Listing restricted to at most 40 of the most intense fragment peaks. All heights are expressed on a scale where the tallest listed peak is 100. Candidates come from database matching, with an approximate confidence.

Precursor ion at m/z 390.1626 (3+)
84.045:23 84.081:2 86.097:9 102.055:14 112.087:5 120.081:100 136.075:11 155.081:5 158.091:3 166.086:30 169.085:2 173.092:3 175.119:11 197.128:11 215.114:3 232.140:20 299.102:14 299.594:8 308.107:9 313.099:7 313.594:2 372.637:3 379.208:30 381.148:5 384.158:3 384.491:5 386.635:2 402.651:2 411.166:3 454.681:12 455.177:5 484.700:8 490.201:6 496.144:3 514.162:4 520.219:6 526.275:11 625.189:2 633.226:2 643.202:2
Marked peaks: immonium E-18 = 84.045; a1 = 102.055; immonium R-17 = 112.087; immonium F = 120.081; y1-17 = 158.091; a2 = 173.092; y1 = 175.119; y2-17 = 215.114; y2 = 232.140; y3 = 379.208; prec-18(3+) = 384.158; prec-17(3+) = 384.491; y6-17(2+) = 402.651; y6(2+) = 411.166; y7(2+) = 484.700; internal-AFQE(ca) = 514.162; y8(2+) = 520.219; y4 = 526.275; b5-18 = 625.189; b5 = 643.202
Candidates, best first:
  EAFQEFFGR plus a calcium ion in place of two protons (+37.947 Da), site not determined [90%]
Observed mass: 1167.466 Da

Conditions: Proteins were subjected to digestion with trypsin. MS instrument: Q Exactive Plus.